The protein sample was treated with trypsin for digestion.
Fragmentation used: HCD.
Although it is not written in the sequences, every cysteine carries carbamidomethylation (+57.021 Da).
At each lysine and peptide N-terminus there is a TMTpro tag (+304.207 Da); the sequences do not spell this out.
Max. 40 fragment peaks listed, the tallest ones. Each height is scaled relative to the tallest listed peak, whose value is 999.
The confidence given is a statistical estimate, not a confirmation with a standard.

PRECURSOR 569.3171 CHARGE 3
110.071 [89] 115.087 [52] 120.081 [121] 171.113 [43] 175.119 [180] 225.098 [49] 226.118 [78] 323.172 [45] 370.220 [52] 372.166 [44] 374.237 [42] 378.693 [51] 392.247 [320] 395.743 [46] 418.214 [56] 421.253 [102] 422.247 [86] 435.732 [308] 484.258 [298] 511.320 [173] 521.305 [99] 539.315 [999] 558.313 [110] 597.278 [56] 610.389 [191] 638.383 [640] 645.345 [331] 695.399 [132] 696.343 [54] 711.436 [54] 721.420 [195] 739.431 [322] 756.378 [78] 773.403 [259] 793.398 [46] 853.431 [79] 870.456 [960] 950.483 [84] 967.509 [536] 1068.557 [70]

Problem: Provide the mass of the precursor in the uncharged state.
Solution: 1704.929 Da, the result of (m/z minus 1.00728) times 3.

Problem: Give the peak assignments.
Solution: 175.119 = y1, 421.253 = y3, 558.313 = y4, 645.345 = y5, 323.172 = y5^2, 773.403 = y6, 870.456 = y7, 435.732 = y7^2, 967.509 = y8, 484.258 = y8^2, 1068.557 = y9, 392.247 = b1, 539.315 = b2, 638.383 = b3, 739.431 = b4, 756.378 = y6-17, 378.693 = y6-17^2, 853.431 = y7-17, 950.483 = y8-17, 521.305 = b2-18, 721.420 = b4-18, 511.320 = a2, 610.389 = a3, 711.436 = a4, 225.098 = int. SH, 226.118 = int. PQ, 372.166 = int. SHF, 597.278 = int. PQSHF, 696.343 = int. PQSHFV, 110.071 = H immonium, 120.081 = F immonium

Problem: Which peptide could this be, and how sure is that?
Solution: {"SFVTPPQSHFVR": "99%"}

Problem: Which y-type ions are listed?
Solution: y1, y3, y4, y5, y6, y7, y8 and y9.

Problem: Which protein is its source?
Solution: RecQ-like DNA helicase BLM (BLM, P54132), residues 168 to 179.

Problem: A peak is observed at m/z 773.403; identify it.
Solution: Peak m/z 773.403 -> y6: the last 6 residues (QSHFVR), charge 1+.

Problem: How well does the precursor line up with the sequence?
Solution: Taking 569.3164 as the calculated m/z, the error equals +1.3 ppm.